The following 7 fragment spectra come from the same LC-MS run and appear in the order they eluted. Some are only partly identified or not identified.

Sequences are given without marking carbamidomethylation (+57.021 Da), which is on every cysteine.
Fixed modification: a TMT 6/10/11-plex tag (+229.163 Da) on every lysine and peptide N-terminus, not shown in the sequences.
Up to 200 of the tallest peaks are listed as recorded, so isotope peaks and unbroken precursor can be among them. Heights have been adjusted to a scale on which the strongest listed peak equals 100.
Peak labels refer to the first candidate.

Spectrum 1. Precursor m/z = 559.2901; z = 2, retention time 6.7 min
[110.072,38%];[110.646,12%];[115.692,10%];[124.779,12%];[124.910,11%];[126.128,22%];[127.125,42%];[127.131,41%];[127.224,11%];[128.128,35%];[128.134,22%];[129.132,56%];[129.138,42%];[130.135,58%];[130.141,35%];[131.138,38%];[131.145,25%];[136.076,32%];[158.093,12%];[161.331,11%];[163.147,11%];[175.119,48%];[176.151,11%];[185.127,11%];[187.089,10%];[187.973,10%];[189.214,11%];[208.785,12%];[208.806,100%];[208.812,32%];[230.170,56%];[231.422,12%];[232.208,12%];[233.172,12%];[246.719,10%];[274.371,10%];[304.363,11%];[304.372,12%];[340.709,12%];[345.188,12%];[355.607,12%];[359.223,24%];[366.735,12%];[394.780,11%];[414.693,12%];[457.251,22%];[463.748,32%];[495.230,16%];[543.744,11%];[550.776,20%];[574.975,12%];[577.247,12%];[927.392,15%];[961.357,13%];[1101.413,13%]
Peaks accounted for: none
ID: unknown

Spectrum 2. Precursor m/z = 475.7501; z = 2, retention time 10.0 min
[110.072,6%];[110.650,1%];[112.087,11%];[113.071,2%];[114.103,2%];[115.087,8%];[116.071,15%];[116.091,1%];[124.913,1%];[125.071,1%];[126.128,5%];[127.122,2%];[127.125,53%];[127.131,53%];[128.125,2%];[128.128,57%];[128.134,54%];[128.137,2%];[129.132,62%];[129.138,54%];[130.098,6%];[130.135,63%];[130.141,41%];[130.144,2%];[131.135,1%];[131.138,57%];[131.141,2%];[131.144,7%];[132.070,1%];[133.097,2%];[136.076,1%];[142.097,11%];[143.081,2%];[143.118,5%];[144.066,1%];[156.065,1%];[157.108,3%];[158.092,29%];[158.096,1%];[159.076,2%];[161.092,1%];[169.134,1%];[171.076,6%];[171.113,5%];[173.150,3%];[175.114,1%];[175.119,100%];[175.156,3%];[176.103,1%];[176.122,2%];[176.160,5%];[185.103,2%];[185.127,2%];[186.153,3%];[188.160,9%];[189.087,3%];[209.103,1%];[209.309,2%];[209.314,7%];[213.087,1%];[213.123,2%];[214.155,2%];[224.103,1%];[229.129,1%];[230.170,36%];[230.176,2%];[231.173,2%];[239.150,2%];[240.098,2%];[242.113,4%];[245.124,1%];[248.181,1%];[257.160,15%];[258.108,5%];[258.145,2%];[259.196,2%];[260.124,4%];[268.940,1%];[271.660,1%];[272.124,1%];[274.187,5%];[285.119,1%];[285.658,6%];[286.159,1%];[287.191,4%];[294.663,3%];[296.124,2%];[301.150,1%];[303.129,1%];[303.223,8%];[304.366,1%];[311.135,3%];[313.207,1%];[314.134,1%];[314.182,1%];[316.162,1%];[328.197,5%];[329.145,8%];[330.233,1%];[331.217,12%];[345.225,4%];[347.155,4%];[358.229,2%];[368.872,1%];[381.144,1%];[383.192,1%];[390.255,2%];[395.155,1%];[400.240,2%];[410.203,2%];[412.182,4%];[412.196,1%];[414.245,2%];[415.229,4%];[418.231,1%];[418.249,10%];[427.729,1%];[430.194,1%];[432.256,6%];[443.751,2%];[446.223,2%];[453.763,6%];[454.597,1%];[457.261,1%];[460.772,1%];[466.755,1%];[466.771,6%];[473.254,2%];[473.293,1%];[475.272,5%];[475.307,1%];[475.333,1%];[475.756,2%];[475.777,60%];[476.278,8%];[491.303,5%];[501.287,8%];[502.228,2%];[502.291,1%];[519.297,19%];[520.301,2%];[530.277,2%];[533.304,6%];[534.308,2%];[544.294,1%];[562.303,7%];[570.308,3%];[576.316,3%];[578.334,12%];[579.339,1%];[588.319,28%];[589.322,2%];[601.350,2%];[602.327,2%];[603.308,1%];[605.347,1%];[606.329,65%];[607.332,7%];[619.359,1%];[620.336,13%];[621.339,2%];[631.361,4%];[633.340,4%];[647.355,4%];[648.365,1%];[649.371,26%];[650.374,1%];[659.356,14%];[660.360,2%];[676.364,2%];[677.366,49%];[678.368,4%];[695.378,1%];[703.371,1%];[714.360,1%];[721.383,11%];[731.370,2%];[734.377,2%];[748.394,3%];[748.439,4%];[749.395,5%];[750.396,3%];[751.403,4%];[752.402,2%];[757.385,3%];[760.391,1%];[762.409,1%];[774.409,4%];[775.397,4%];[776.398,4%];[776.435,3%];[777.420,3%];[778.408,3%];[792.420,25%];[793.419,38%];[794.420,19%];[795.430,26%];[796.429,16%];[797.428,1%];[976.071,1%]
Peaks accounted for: 175.119 [y1], 287.191 [b1], 358.229 [b2], 473.254 [b3], 530.277 [b4], 157.108 [y1-H2O], 158.092 [y1-NH3], 414.245 [y4-CH4SO], 259.196 [a1], 330.233 [a2], 443.751 [precursor-CH4SO++], 112.087 [immonium R-NH3], 230.170 [intact tag], 126.128 [reporter], 127.122 [reporter], 127.125 [reporter], 127.131 [reporter], 128.125 [reporter], 128.128 [reporter], 128.134 [reporter], 128.137 [reporter], 129.132 [reporter], 129.138 [reporter], 130.135 [reporter], 130.141 [reporter], 130.144 [reporter], 131.135 [reporter], 131.138 [reporter], 131.141 [reporter], 131.144 [reporter], 176.122 [y1 isotope], 231.173 [intact tag isotope]
ID: GADGVM[Oxidation]R [40%] / none of these [60%]

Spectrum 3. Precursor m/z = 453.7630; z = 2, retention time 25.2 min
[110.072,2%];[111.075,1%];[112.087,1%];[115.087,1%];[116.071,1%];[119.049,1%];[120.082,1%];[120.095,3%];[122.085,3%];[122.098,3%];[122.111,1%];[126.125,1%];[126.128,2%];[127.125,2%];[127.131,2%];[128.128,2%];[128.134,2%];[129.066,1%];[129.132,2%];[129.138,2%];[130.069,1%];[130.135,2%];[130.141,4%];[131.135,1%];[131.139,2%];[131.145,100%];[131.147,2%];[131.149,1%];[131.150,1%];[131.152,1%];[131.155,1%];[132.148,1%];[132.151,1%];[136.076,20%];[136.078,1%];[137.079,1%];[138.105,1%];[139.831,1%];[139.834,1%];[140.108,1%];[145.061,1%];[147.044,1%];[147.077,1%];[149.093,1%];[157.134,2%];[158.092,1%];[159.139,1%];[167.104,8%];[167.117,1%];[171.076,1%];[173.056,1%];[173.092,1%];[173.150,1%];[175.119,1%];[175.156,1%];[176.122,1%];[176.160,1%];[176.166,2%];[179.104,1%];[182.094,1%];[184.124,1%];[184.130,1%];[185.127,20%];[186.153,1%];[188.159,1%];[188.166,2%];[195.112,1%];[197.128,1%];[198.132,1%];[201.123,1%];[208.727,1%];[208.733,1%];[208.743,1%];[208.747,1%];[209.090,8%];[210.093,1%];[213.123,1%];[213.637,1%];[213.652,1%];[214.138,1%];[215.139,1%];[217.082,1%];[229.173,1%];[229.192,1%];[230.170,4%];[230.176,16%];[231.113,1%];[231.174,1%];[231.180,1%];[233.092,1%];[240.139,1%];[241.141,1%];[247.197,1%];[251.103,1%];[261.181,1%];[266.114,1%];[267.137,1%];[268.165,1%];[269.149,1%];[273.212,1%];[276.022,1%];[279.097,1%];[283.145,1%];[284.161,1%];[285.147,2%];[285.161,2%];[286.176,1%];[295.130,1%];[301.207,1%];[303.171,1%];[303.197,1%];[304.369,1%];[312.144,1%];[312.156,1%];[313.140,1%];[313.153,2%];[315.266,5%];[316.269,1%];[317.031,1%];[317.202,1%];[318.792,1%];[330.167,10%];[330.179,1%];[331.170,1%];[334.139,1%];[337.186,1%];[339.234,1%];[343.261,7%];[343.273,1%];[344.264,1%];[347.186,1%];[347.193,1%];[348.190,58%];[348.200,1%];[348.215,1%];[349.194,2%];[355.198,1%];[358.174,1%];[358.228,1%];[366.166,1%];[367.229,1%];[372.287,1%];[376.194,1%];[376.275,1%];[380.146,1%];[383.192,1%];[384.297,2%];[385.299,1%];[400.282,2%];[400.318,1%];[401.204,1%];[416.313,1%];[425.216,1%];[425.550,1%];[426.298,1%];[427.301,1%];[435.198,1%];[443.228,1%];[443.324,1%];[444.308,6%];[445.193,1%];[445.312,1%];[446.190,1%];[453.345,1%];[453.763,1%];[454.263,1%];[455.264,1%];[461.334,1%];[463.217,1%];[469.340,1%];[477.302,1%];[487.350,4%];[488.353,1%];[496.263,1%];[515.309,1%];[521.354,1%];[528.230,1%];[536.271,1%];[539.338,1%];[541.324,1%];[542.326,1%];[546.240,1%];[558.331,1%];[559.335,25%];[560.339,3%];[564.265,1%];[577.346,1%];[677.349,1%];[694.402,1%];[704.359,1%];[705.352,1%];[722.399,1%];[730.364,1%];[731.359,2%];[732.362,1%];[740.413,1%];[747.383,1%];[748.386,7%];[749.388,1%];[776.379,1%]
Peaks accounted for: none
ID: not identified

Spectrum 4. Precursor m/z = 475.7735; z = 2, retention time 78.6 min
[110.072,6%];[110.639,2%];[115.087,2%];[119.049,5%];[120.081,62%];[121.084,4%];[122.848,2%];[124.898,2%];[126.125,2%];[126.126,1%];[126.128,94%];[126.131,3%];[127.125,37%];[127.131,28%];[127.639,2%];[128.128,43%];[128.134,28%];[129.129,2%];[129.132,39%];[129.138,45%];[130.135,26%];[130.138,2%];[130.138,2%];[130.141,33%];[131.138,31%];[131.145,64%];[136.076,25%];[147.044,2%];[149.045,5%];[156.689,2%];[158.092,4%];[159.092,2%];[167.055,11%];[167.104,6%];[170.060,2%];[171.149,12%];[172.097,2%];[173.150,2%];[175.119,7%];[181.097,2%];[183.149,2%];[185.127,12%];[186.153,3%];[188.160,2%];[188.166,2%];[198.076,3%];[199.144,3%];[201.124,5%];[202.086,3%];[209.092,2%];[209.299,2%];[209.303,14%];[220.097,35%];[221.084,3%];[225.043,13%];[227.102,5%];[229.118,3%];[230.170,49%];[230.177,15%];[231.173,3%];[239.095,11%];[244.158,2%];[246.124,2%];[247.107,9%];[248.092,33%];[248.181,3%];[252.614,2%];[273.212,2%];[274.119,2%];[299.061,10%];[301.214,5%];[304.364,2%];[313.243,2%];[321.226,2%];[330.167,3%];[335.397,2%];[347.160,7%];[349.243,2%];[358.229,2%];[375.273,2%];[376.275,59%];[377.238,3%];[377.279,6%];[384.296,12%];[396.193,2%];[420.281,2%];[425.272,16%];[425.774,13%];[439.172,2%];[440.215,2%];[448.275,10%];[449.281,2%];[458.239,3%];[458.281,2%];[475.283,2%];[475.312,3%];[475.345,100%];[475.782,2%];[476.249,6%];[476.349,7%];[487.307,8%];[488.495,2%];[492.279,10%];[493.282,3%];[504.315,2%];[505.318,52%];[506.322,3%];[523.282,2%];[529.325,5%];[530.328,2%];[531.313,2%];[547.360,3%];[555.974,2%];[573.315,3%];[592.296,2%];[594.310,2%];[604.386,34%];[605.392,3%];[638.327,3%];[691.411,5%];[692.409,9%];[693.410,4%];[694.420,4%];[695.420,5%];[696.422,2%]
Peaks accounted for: none
ID: not identified

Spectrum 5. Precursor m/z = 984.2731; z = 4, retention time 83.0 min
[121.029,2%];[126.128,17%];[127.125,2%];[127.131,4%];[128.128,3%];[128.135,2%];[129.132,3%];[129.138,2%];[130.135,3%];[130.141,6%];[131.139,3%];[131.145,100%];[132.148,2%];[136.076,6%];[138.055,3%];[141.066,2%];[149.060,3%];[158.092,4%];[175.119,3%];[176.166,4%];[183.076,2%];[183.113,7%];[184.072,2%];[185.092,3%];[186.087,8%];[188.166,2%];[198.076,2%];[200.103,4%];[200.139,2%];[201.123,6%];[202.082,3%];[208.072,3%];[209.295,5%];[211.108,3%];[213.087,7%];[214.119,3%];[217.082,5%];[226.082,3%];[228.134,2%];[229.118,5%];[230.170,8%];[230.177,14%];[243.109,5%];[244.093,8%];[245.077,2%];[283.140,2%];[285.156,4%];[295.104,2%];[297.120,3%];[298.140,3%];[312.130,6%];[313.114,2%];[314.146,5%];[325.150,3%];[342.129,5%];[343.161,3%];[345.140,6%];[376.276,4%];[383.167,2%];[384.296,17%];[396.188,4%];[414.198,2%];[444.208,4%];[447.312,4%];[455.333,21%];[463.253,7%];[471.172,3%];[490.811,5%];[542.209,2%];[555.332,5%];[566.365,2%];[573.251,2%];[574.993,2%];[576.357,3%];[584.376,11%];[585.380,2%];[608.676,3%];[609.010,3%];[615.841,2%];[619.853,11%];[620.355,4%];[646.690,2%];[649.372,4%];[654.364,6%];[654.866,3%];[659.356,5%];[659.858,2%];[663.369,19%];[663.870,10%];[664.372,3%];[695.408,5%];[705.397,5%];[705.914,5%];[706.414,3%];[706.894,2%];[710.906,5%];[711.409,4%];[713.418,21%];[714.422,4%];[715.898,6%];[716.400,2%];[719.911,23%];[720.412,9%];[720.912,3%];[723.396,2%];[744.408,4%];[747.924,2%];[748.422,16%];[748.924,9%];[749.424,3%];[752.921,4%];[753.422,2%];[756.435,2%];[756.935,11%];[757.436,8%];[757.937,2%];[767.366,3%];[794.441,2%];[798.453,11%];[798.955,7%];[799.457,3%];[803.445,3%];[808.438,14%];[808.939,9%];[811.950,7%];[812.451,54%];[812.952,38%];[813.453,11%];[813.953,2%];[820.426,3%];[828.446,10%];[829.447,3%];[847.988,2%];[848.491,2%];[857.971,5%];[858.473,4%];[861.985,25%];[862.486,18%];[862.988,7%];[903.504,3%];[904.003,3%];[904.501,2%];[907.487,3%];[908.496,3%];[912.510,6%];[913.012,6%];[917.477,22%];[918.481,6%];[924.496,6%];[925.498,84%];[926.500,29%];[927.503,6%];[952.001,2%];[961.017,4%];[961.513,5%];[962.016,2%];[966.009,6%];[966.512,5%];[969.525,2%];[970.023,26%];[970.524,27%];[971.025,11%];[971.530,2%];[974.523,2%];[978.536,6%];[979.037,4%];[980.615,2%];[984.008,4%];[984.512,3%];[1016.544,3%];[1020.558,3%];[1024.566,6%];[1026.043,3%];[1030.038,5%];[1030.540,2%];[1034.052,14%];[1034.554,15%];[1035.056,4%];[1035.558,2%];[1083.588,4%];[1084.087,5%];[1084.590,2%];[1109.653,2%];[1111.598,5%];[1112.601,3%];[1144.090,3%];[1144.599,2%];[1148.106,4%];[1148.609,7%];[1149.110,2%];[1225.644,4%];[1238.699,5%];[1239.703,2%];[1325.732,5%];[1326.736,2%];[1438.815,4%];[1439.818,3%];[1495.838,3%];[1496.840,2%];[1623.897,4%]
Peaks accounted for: none
ID: no confident match

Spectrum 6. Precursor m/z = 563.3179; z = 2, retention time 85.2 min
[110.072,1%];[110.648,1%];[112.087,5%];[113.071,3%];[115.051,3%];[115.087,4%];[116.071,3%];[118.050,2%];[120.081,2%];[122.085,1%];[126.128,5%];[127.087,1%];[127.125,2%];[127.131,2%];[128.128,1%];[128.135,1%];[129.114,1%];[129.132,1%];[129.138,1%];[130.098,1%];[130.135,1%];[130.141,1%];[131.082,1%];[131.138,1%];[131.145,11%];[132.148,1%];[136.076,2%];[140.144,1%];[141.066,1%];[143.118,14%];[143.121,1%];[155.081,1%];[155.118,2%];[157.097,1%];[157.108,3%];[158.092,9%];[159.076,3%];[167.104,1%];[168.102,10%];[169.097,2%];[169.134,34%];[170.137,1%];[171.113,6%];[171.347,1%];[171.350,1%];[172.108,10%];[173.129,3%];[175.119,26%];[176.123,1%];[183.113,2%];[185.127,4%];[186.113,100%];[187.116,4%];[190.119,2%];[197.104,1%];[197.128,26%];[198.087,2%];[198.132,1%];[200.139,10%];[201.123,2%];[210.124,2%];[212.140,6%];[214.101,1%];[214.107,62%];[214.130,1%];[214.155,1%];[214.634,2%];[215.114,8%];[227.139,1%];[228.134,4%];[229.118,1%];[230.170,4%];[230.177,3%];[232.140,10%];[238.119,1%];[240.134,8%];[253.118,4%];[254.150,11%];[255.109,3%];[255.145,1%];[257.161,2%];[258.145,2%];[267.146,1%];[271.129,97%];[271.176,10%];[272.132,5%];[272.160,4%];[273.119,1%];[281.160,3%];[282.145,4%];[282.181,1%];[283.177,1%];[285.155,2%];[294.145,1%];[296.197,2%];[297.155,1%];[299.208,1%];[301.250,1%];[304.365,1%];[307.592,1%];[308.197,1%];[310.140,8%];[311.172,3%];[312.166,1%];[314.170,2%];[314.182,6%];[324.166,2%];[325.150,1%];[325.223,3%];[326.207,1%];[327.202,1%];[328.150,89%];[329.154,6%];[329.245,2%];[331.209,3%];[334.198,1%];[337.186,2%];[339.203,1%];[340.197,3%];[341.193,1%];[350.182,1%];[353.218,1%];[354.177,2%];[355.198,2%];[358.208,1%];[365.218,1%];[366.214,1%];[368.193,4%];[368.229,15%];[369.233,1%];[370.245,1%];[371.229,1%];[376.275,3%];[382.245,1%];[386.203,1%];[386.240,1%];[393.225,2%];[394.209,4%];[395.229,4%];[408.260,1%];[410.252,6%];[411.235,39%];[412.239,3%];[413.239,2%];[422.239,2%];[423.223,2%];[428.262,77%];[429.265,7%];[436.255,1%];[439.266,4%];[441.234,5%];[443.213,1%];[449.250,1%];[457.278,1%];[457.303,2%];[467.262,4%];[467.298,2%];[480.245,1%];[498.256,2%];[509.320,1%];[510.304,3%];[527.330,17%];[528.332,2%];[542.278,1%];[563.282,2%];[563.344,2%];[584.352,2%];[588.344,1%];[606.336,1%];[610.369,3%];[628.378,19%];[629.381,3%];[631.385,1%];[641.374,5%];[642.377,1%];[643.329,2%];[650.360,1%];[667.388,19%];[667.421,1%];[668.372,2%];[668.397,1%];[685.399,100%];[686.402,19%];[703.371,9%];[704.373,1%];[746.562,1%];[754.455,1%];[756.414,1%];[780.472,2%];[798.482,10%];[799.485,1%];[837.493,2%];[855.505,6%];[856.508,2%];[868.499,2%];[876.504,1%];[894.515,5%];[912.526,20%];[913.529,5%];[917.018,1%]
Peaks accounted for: none
ID: no confident match

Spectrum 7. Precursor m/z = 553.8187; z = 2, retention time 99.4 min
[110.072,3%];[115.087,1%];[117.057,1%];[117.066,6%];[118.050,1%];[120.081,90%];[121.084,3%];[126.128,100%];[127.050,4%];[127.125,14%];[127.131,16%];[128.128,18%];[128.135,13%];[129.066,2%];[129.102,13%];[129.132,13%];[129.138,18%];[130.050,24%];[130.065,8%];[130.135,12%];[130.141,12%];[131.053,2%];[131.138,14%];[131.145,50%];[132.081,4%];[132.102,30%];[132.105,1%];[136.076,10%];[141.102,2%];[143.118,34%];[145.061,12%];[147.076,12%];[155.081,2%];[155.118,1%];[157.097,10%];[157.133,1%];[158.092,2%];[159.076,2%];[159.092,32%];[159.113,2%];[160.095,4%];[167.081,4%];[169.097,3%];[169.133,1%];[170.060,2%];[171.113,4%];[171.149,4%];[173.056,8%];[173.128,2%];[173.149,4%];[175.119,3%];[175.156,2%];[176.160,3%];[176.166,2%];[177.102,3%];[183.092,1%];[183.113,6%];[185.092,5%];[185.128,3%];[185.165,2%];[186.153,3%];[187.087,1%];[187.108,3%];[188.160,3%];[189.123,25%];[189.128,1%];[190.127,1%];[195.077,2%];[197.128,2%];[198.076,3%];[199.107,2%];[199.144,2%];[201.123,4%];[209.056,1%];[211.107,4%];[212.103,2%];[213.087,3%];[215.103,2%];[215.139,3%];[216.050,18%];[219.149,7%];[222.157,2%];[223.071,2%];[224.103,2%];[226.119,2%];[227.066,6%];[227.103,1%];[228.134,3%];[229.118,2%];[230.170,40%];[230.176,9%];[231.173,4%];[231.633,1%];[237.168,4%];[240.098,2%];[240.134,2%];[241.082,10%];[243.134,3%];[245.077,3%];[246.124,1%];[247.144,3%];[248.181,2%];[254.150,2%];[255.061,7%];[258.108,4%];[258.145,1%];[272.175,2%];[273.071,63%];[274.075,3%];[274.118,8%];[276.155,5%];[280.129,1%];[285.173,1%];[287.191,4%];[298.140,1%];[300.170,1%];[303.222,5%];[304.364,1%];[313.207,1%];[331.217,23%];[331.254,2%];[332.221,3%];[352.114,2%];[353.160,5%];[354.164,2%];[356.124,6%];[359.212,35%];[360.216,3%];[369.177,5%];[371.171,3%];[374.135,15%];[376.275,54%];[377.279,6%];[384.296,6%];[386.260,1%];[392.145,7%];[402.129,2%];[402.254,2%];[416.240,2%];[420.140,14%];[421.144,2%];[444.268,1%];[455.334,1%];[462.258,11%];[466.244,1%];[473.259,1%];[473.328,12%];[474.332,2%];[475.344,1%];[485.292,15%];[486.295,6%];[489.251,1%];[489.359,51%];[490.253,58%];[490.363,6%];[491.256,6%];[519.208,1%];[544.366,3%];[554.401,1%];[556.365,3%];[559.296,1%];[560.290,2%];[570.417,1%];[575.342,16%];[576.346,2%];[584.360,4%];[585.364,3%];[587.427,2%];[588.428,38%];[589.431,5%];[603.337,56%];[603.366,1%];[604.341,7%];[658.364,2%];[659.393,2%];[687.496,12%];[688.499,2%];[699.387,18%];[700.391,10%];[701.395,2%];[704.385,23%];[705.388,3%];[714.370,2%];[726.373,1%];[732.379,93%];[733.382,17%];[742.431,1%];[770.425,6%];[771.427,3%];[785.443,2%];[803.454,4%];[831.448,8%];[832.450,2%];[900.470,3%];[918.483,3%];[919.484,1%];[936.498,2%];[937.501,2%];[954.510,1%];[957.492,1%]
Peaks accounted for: none
ID: not identified

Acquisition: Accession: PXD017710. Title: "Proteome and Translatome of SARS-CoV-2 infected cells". Organism(s): Homo sapiens. Sample details: run type: fraction series; material: cells; fraction: 2. Proteins were cut into peptides with trypsin. Mass spectrometer Q Exactive HF, fragmentation HCD.